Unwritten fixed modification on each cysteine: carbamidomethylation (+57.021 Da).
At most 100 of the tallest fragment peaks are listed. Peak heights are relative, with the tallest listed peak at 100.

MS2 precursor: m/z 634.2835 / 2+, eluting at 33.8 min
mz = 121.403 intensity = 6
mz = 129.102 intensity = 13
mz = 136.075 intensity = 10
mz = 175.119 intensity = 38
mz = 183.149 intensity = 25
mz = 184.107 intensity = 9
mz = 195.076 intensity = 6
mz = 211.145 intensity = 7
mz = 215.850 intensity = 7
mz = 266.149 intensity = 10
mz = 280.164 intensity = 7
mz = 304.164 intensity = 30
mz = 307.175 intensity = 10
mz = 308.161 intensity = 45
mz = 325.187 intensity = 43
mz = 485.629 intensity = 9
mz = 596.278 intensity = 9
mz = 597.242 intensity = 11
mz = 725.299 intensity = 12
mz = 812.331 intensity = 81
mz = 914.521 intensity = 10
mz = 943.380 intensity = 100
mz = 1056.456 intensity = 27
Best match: NPIMSQCFDR
Match confidence: almost certain, 99%
Calculated monoisotopic mass: 1266.5485 Da | Error: +3.1 ppm | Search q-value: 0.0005 | Protein: Unconventional myosin-Ic (MYO1C, O00159) | Location: 579-588 | Taxon: Homo sapiens | Order taken from the database: N1-P2, C7-D9
Fragment assignments: {"y1": 175.12, "y4": 597.24, "y5": 725.30, "y6": 812.33, "y7": 943.38, "y8": 1056.46, "b3": 325.19, "b2-NH3": 195.08, "b3-H2O": 307.18, "b3-NH3": 308.16, "a2": 184.11, "PI-CO internal": 183.15, "PI internal": 211.15}

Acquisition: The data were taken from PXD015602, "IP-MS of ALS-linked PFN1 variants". The sample derives from Homo sapiens. Recorded for this sample: extract: immunoprecipitation of PFN1; genotype: wild-type PFN1. Proteins were subjected to digestion with trypsin. Spectra from Q Exactive, fragmentation method HCD.